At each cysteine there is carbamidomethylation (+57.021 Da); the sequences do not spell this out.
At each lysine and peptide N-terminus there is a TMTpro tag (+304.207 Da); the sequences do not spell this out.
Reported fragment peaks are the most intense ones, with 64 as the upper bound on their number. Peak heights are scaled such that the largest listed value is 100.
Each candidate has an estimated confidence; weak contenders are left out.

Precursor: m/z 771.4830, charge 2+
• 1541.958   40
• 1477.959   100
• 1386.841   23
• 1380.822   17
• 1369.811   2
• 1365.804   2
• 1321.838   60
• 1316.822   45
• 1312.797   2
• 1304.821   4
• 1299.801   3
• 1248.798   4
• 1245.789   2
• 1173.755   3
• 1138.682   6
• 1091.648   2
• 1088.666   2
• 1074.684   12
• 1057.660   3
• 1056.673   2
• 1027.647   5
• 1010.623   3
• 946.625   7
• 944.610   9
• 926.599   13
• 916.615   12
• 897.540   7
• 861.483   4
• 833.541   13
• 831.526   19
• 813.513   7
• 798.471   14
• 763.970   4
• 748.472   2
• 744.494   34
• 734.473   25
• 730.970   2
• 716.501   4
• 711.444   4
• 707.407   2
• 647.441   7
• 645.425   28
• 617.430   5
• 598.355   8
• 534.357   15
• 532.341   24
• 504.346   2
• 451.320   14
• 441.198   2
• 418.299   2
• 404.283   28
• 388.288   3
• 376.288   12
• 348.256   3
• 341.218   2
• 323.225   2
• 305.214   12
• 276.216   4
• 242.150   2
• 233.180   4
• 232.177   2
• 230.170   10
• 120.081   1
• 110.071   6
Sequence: VQLVSIM[Oxidation]K
Confidence: high, 99%
Molecular formula: C57[13C]14H126N12[15N]4O18S
Calculated mass: 1540.9508 Da
Matched intensity: 54%
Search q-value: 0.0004
Source protein: Neurochondrin (Ncdn, O35095)
Taxon: Rattus norvegicus
Observed mass: 1540.951 Da
Fragment assignments:
ion	m/z
p	1541.958
b4	744.494
b1	404.283
b3	645.425
y4-CH4SO	734.473
b2	532.341
b5	831.526
y2-CH4SO	534.357
y1	451.320
y4	798.471
y5-CH4SO	833.541
b6-H2O	926.599
a1	376.288
a6	916.615
y7-CH4SO	1074.684
cleaved tag	305.214
b6	944.610
y2	598.355
y6-CH4SO	946.625
y5	897.540
b5-H2O	813.513
y3-CH4SO	647.441
y7	1138.682
a3	617.430
b7-CH4SO	1027.647
y3	711.444
a4	716.501
y6	1010.623
b7	1091.648
a2	504.346
int(QLV)	341.218

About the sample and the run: Source species: Rattus norvegicus. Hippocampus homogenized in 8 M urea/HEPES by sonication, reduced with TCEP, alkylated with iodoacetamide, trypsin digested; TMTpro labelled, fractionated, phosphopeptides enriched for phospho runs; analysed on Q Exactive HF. Conditions of this sample: material: hippocampus; time: young adult (8 weeks old at start); tmt mix: ethanol gavage and water gavage rats; fraction: 22. The protein sample was treated with trypsin for digestion. The mass spectrometer was Q Exactive HF.